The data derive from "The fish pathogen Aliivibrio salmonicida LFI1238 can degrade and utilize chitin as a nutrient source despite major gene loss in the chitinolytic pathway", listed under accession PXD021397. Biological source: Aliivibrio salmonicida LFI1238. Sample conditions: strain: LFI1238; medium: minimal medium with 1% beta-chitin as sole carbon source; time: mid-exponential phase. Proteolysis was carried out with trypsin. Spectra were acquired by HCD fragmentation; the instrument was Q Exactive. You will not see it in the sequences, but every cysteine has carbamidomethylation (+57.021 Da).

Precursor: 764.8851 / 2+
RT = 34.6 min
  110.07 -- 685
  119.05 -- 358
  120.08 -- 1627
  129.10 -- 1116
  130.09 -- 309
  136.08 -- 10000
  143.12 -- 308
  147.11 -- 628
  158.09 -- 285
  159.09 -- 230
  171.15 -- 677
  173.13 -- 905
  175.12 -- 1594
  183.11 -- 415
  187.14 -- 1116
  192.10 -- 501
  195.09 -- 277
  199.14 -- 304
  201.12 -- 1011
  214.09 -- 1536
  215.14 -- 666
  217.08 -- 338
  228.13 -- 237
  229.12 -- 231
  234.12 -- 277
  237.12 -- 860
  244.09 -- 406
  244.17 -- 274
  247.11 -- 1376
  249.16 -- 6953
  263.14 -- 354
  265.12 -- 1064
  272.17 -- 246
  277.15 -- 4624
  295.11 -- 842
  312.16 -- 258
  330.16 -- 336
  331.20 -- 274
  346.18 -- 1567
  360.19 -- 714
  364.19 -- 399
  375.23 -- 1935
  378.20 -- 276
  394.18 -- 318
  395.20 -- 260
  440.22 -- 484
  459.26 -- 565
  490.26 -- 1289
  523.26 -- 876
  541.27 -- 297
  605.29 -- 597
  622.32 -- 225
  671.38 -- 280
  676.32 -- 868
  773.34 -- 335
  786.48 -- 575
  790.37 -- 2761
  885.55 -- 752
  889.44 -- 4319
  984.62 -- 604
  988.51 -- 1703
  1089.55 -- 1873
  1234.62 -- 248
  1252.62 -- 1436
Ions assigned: y_1 at 175.12 | y_3 at 375.23 | y_4 at 490.26 | y_5 at 605.29 | y_6 at 676.32 | y_7 at 790.37 | y_8 at 889.44 | y_9 at 988.51 | y_10 at 1089.55 | y_11 at 1252.62 | b_2 at 277.15 | b_3 at 440.22 | b_4 at 541.27 | y_1-17 at 158.09 | y_7-17 at 773.34 | b_4-18 at 523.26 | b_5-18 at 622.32 | a_2 at 249.16 | internal VV-28 at 171.15 | internal TV-28 at 173.13 | internal TV-18 at 183.11 | internal VV at 199.14 | internal TV at 201.12 | internal YT-28 at 237.12 | internal YT-18 at 247.11 | internal YT at 265.12 | internal YTV-18 at 346.18 | internal LYT-18 at 360.19 | internal YTV at 364.19 | internal LYT at 378.20 | immonium Y at 136.08
Peptide: YLYTVVNADDSLR (99%)
Molecular formula: C68H105N17O23
Matched intensity: 75%
Backbone bonds with an ion: 10 of 12
Observed mass: 1527.756 Da
Likely co-fragmented peptide: TLDTLVVTTLAKPR (2+), giving b_2 at 215.14 | y_2 at 272.17 | b_3 at 330.16 | y_7 at 786.48 | y_8 at 885.55 | y_9 at 984.62